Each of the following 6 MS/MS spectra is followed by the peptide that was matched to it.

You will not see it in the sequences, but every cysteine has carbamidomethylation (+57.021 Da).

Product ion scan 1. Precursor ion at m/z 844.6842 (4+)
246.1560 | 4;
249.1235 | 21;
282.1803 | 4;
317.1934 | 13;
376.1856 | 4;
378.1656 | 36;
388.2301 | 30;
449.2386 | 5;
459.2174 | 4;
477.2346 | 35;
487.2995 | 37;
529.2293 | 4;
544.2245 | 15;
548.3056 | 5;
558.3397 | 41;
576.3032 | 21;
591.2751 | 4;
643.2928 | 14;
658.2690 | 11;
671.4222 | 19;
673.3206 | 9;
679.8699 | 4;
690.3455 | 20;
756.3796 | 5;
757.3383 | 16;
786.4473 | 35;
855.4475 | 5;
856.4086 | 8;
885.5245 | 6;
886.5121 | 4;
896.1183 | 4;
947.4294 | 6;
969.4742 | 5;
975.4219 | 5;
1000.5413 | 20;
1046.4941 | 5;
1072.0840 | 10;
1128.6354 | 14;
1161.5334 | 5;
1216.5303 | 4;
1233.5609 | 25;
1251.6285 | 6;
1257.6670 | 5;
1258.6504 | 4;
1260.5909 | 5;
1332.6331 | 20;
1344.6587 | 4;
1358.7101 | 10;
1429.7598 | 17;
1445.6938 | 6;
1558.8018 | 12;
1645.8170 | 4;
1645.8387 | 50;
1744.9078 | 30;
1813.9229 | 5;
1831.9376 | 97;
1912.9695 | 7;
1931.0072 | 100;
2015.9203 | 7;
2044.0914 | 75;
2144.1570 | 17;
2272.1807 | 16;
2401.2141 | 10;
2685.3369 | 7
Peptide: TFEVVNPSTEEVIVSVSEATEKDVDIAVAAAR
Conf.: 0.99
Alternatives: none found
Explained peaks:
| m/z | ion |
|---|---|
| 246.1560 | y2 |
| 249.1235 | b2 |
| 317.1934 | y3 |
| 376.1856 | FEV internal |
| 378.1656 | b3 |
| 388.2301 | y4 |
| 449.2386 | a4 |
| 477.2346 | b4 |
| 487.2995 | y5 |
| 544.2245 | PSTEE internal |
| 548.3056 | a5 |
| 558.3397 | y6 |
| 576.3032 | b5 |
| 643.2928 | PSTEEV internal |
| 671.4222 | y7 |
| 673.3206 | b6-NH3 |
| 679.8699 | y13^2 |
| 690.3455 | b6 |
| 786.4473 | y8 |
| 1000.5413 | y10 |
| 1072.0840 | y21^2 |
| 1128.6354 | y11 |
| 1216.5303 | b11-NH3 |
| 1233.5609 | b11 |
| 1332.6331 | b12 |
| 1429.7598 | y14 |
| 1558.8018 | y15 |
| 1645.8387 | y16 |
| 1744.9078 | y17 |
| 1813.9229 | y18-H2O |
| 1831.9376 | y18 |
| 1931.0072 | y19 |
| 2044.0914 | y20 |

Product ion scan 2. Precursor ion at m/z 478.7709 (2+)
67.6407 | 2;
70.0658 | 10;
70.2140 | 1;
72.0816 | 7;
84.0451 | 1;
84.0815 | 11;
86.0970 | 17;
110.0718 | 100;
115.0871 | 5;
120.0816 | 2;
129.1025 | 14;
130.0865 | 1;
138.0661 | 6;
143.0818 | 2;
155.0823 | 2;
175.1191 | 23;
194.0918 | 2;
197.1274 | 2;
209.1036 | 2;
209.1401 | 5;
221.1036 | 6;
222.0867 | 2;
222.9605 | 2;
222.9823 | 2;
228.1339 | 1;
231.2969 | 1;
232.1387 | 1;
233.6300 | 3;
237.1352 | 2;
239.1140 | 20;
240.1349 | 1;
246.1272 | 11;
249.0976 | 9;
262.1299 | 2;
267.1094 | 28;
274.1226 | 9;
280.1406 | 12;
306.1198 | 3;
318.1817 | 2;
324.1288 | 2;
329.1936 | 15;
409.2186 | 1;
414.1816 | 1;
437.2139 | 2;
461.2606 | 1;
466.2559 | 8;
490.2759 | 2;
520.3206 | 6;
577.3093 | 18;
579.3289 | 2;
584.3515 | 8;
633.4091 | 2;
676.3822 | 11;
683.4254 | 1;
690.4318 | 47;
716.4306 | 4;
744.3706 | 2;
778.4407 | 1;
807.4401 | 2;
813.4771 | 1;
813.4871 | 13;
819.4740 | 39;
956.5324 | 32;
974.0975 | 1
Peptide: HEGIFVVR
Conf.: 0.98
Alternatives: none found
Explained peaks:
| m/z | ion |
|---|---|
| 72.0816 | imm V |
| 84.0451 | imm E-H2O |
| 86.0970 | imm L/I |
| 110.0718 | imm H |
| 120.0816 | imm F |
| 175.1191 | y1 |
| 239.1140 | a2 |
| 249.0976 | b2-H2O |
| 267.1094 | b2 |
| 306.1198 | b3-H2O |
| 318.1817 | GIF internal |
| 324.1288 | b3 |
| 409.2186 | a4 |
| 437.2139 | b4 |
| 520.3206 | y4 |
| 633.4091 | y5 |
| 690.4318 | y6 |
| 819.4740 | y7 |
| 956.5324 | prec |

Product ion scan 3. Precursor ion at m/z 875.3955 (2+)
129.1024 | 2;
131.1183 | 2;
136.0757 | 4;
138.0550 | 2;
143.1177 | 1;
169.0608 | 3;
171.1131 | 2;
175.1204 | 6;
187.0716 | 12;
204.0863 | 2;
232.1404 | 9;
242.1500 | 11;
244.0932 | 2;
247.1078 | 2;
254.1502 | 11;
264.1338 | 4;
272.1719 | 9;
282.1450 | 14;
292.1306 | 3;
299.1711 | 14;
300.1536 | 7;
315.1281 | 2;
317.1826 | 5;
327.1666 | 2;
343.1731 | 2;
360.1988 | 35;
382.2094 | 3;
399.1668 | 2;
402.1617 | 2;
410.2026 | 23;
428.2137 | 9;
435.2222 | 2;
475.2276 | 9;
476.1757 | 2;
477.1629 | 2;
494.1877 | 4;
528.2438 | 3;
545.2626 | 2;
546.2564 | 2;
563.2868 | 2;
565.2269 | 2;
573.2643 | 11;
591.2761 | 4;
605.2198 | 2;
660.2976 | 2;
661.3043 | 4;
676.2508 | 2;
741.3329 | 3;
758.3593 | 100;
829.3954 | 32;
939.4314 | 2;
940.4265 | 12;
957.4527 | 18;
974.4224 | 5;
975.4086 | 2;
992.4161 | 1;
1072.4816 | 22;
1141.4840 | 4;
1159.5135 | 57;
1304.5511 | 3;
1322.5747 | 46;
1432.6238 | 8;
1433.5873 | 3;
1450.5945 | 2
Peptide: EGLQYSDQAPWDQGR
Conf.: 0.99
Alternatives: none found
Explained peaks:
| m/z | ion |
|---|---|
| 136.0757 | imm Y |
| 143.1177 | GL-CO internal |
| 169.0608 | b2-H2O |
| 171.1131 | GL internal |
| 175.1204 | y1 |
| 187.0716 | b2 |
| 232.1404 | y2 |
| 242.1500 | LQ internal |
| 244.0932 | DQ internal |
| 264.1338 | QY-CO internal |
| 282.1450 | b3-H2O |
| 292.1306 | QY internal |
| 299.1711 | GLQ internal |
| 300.1536 | b3 |
| 315.1281 | DQA internal |
| 343.1731 | y3-NH3 |
| 360.1988 | y3 |
| 399.1668 | PWD internal |
| 402.1617 | SDQA internal |
| 410.2026 | b4-H2O |
| 428.2137 | b4 |
| 475.2276 | y4 |
| 494.1877 | QYSD internal |
| 573.2643 | b5-H2O |
| 591.2761 | b5 |
| 660.2976 | b6-H2O |
| 661.3043 | y5 |
| 741.3329 | y6-NH3 |
| 758.3593 | y6 |
| 829.3954 | y7 |
| 940.4265 | y8-NH3 |
| 957.4527 | y8 |
| 974.4224 | b9-H2O |
| 975.4086 | b9-NH3 |
| 1072.4816 | y9 |
| 1159.5135 | y10 |
| 1322.5747 | y11 |
| 1432.6238 | y12-H2O |

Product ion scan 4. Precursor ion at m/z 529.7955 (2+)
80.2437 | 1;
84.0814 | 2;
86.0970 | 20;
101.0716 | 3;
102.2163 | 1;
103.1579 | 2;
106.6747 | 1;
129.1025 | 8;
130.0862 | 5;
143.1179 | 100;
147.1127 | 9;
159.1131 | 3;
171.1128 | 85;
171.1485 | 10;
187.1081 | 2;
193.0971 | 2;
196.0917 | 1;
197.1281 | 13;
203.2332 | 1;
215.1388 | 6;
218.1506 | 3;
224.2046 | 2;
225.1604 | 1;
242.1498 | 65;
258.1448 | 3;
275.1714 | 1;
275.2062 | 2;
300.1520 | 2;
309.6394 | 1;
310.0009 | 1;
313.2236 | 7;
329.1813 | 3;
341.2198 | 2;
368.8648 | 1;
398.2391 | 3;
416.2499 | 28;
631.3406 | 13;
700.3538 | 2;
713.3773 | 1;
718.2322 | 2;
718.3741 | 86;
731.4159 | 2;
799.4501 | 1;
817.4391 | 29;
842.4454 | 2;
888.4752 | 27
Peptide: GLAVSTNPTAK
Conf.: 0.99
Alternatives: none found
Explained peaks:
| m/z | ion |
|---|---|
| 84.0814 | imm K-NH3 |
| 86.0970 | imm L/I |
| 129.1025 | y1-H2O |
| 130.0862 | y1-NH3 |
| 143.1179 | a2 |
| 147.1127 | y1 |
| 159.1131 | VS-CO internal |
| 171.1128 | b2 |
| 187.1081 | VS internal |
| 218.1506 | y2 |
| 242.1498 | b3 |
| 258.1448 | AVS internal |
| 313.2236 | a4 |
| 341.2198 | b4 |
| 398.2391 | y4-H2O |
| 416.2499 | y4 |
| 631.3406 | y6 |
| 718.3741 | y7 |
| 817.4391 | y8 |
| 888.4752 | y9 |

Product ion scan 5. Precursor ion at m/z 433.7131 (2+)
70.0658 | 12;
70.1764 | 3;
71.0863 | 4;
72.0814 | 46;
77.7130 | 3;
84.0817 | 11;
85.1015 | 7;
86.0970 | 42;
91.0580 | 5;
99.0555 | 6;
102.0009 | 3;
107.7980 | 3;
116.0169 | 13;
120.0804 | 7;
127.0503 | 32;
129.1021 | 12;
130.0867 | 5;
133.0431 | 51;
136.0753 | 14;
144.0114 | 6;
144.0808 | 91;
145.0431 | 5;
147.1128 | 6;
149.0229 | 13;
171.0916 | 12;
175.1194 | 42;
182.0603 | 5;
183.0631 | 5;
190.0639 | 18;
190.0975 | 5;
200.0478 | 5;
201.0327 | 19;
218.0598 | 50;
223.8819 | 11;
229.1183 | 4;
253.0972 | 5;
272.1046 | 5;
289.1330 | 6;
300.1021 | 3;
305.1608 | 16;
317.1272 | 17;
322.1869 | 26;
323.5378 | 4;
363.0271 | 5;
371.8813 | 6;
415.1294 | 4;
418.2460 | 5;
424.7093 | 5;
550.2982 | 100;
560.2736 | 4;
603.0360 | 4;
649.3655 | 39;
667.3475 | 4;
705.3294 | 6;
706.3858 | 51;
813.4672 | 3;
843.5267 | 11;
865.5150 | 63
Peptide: CGVDIFR
Conf.: 0.98
Alternatives: none found
Explained peaks:
| m/z | ion |
|---|---|
| 72.0814 | imm V |
| 86.0970 | imm L/I |
| 120.0804 | imm F |
| 133.0431 | a1 |
| 175.1194 | y1 |
| 190.0639 | a2 |
| 200.0478 | b2-H2O |
| 218.0598 | b2 |
| 229.1183 | DI internal |
| 289.1330 | a3 |
| 305.1608 | y2-NH3 |
| 317.1272 | b3 |
| 322.1869 | y2 |
| 418.2460 | y3-NH3 |
| 424.7093 | prec-H2O^2 |
| 550.2982 | y4 |
| 649.3655 | y5 |
| 706.3858 | y6 |

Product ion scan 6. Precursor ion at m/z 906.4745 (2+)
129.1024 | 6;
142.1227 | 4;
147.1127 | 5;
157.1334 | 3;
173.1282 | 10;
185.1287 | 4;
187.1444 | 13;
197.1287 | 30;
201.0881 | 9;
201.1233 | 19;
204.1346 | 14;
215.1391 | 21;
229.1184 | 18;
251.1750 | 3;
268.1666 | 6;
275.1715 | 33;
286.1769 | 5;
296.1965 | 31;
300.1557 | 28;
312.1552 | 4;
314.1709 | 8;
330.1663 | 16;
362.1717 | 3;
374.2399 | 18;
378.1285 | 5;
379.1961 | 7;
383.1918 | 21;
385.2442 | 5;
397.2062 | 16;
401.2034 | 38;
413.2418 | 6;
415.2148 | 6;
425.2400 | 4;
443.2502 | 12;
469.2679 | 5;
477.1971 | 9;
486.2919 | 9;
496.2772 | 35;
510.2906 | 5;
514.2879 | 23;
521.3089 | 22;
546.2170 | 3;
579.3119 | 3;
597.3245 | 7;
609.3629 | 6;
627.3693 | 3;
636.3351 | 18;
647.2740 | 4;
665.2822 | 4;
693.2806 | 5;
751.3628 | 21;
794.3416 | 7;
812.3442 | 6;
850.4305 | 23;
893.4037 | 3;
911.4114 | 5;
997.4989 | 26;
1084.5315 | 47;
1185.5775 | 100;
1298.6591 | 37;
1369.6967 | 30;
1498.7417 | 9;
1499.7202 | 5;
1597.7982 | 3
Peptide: ITVEAITSFVDDFVAGK
Conf.: 0.99
Alternatives: none found
Explained peaks:
| m/z | ion |
|---|---|
| 129.1024 | y1-H2O |
| 147.1127 | y1 |
| 157.1334 | AI-CO internal |
| 173.1282 | TV-CO internal |
| 185.1287 | AI internal |
| 187.1444 | a2 |
| 197.1287 | b2-H2O |
| 201.0881 | EA internal |
| 201.1233 | TV internal |
| 204.1346 | y2 |
| 215.1391 | b2 |
| 229.1184 | VE internal |
| 268.1666 | AIT-H2O internal |
| 275.1715 | y3 |
| 286.1769 | AIT internal |
| 296.1965 | b3-H2O |
| 300.1557 | VEA internal |
| 312.1552 | TVE-H2O internal |
| 314.1709 | EAI internal |
| 330.1663 | TVE internal |
| 362.1717 | FVD internal |
| 374.2399 | y4 |
| 378.1285 | DDF internal |
| 401.2034 | TVEA internal |
| 413.2418 | VEAI internal |
| 425.2400 | b4-H2O |
| 443.2502 | b4 |
| 477.1971 | FVDD internal |
| 486.2919 | a5 |
| 496.2772 | b5-H2O |
| 514.2879 | b5 |
| 521.3089 | y5 |
| 609.3629 | b6-H2O |
| 627.3693 | b6 |
| 636.3351 | y6 |
| 751.3628 | y7 |
| 850.4305 | y8 |
| 997.4989 | y9 |
| 1084.5315 | y10 |
| 1185.5775 | y11 |
| 1298.6591 | y12 |
| 1369.6967 | y13 |
| 1498.7417 | y14 |
| 1597.7982 | y15 |

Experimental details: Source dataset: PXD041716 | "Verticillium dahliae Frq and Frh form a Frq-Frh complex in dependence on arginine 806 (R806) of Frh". The sample under study is from Verticillium dahliae JR2. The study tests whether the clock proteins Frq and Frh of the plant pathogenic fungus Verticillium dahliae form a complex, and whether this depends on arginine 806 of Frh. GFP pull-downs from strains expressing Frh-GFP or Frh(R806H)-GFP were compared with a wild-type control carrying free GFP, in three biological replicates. Digestion protease: trypsin. The mass spectrometer used for acquisition was Q Exactive HF. Charge deconvolution was applied to those fragments whose charge was readable.